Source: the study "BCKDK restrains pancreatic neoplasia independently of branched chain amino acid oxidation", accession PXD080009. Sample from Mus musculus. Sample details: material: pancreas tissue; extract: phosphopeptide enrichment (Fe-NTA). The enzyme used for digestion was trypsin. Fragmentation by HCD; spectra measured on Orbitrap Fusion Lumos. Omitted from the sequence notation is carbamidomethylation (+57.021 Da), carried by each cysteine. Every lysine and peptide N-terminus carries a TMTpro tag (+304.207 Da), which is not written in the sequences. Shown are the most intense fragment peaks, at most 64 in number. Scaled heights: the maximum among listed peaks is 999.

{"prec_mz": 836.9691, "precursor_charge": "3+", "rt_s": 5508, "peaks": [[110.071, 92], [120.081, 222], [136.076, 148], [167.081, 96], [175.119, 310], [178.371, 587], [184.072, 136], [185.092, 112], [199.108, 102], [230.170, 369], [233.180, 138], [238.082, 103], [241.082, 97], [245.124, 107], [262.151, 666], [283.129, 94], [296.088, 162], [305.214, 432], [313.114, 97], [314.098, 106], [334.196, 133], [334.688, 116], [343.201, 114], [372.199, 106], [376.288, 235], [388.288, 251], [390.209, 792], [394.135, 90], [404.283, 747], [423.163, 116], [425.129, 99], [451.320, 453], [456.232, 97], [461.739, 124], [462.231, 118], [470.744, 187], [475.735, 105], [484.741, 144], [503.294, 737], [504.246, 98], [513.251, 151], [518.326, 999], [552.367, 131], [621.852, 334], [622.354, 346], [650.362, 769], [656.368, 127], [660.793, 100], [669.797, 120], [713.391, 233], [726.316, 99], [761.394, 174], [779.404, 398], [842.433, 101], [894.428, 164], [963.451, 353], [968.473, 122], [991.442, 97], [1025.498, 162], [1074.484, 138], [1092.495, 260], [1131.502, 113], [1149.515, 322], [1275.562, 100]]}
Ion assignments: 175.119 y1, 262.151 y2, 390.209 y3, 503.294 y4, 650.362 y5, 779.404 y6, 894.428 y7, 404.283 b1, 518.326 b2, 245.124 y2-NH3, 372.199 y3-H2O, 761.394 y6-H2O, 963.451 y8-H3PO4, 1092.495 y9-H3PO4, 1149.515 y10-H3PO4, 376.288 a1, 120.081 Imm-F, 305.214 tag ion
Ranked matches: {"VNS(ph)S(ph)GES(ph)GGES(ph)DEFLQSR": 0.90}
Error: -0.1 ppm; Explained intensity: 52%; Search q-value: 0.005; Protein's organism: Mus musculus